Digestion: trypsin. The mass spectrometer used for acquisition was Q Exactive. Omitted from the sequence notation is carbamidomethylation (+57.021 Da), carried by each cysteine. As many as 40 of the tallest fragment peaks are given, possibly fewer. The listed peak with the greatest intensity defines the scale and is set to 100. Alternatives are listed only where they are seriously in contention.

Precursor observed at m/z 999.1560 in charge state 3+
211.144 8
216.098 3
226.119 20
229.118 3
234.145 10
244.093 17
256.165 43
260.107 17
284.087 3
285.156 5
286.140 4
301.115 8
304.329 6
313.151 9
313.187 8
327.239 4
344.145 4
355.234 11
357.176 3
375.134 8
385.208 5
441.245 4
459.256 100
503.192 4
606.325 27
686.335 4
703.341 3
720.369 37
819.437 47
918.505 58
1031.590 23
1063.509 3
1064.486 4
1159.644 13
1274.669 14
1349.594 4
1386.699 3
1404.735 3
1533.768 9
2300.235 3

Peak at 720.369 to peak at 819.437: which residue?
The distance between the peaks is 99.068, which fits the residue mass of valine (V), 99.068.

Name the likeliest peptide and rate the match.
GVVVEDSSGYANNGIMQDGAIVVNFPQSK (confidence 99%)

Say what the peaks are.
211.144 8 ?
216.098 3 internal-QS
226.119 20 internal-PQ
229.118 3 internal-VE
234.145 10 y2
244.093 17 internal-QD
256.165 43 b3
260.107 17 internal-MQ
284.087 3 ?
285.156 5 internal-NGI
286.140 4 ?
301.115 8 internal-QDG
304.329 6 ?
313.151 9 internal-PQS
313.187 8 internal-VVN
327.239 4 a4
344.145 4 internal-VED
355.234 11 b4
357.176 3 internal-DGAI
375.134 8 internal-MQD
385.208 5 ?
441.245 4 y4-H2O
459.256 100 y4
503.192 4 ?
606.325 27 y5
686.335 4 b7
703.341 3 y6-NH3
720.369 37 y6
819.437 47 y7
918.505 58 y8
1031.590 23 y9
1063.509 3 ?
1064.486 4 b11
1159.644 13 y11
1274.669 14 y12
1349.594 4 b14
1386.699 3 ?
1404.735 3 ?
1533.768 9 y14
2300.235 3 ?

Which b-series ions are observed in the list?
b3, b4, b7, b11 and b14.

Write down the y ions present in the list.
y2, y4, y5, y6, y7, y8, y9, y11, y12 and y14.

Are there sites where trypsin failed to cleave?
None present.

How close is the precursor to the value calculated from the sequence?
The calculated m/z equals 999.1537; accordingly, the error equals +2.3 ppm.